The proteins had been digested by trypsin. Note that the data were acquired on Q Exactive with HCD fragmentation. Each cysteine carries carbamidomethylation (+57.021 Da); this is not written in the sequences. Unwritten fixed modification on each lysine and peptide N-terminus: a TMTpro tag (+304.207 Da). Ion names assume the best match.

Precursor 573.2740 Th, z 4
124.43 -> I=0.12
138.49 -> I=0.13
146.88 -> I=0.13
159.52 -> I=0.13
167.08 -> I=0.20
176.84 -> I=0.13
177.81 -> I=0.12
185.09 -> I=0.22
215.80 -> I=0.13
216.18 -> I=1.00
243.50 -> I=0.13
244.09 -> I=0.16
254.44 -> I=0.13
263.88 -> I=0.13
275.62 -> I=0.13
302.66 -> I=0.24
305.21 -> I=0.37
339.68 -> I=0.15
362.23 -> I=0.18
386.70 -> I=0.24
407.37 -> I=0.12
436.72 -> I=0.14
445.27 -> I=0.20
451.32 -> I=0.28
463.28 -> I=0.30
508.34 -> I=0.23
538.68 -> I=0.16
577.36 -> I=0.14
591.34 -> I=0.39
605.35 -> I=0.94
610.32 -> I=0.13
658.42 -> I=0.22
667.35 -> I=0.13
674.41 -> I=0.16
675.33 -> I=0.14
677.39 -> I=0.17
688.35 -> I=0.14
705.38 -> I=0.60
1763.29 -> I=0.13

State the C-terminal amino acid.
Lysine (K)

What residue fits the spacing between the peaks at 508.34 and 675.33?
Between the peaks lies a gap of 166.99, matching serine (S) with phosphorylation, for which the residue mass is 167.00.

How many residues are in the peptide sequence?
It contains 16 residues.

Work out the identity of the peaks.
| m/z | ion |
|---|---|
| 451.32 | y1 |
| 508.34 | y2 |
| 675.33 | y3 |
| 386.70 | y4^2+ |
| 362.23 | b1 |
| 463.28 | b2 |
| 591.34 | b3 |
| 705.38 | b4 |
| 577.36 | y3-H3PO4 |
| 674.41 | y4-H3PO4 |
| 445.27 | b2-H2O |
| 688.35 | b4-NH3 |
| 677.39 | a4 |
| 305.21 | cleaved tag |

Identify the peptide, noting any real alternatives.
GTQNPSQDQGNSPS[+79.9663]GK
Probability correct: 0.99

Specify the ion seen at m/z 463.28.
m/z 463.28 is due to b2, that is, the first 2 residues (GT), charge 1+.

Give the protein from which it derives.
Semenogelin-2 (SEMG2, Q02383), residues 138 to 153; number of other genes with the same peptide: 1.

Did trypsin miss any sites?
It has none.

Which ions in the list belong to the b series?
b1, b2, b3 and b4.